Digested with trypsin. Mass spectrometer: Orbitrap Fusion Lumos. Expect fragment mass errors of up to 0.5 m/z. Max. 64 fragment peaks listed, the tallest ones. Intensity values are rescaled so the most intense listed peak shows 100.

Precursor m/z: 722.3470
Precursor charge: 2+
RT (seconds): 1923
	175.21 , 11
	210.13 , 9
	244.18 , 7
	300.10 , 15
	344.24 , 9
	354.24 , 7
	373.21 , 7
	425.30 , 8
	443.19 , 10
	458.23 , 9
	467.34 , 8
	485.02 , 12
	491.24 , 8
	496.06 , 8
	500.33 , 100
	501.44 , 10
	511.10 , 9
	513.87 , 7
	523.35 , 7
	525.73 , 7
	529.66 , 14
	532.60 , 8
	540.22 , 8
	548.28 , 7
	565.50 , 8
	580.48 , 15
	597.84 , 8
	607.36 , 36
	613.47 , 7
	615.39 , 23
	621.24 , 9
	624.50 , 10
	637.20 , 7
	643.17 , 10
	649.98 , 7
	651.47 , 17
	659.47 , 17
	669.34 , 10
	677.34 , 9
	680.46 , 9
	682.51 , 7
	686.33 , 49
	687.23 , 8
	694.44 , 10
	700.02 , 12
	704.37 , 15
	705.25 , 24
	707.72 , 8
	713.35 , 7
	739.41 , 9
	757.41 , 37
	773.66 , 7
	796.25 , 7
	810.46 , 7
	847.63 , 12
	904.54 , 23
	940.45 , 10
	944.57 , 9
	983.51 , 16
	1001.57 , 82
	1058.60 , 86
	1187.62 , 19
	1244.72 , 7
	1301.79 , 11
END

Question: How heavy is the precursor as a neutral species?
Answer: 1442.679 Da, the result of (m/z minus 1.00728) times 2.

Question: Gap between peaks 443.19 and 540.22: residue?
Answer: The separation is 97.03, consistent with proline (P) at residue mass 97.05.

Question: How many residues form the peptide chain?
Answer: It has 15 residues.

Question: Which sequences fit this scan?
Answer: AAGGEGPFAADPLDR (confidence 0.99)

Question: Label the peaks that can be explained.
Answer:
175.21	y(1)
500.33	y(4)
615.39	y(5)
686.33	y(6)
757.41	y(7)
904.54	y(8)
1001.57	y(9)
1058.60	y(10)
1187.62	y(11)
1244.72	y(12)
1301.79	y(13)
651.47	y(13)++
443.19	b(6)
540.22	b(7)
944.57	b(11)
739.41	y(7)-H2O
983.51	y(9)-H2O
425.30	b(6)-H2O
523.35	b(7)-NH3
669.34	b(8)-H2O or y(6)-NH3
713.35	precursor-H2O++
687.23	y(6) 13C

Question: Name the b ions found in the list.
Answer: b6, b7 and b11.

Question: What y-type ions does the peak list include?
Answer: y1, y4, y5, y6, y7, y8, y9, y10, y11, y12 and y13.

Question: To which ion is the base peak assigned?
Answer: At m/z 500.33: y(4), corresponding to the last 4 residues (PLDR), charge 1+.

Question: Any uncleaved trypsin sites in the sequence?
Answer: Missed cleavages: none.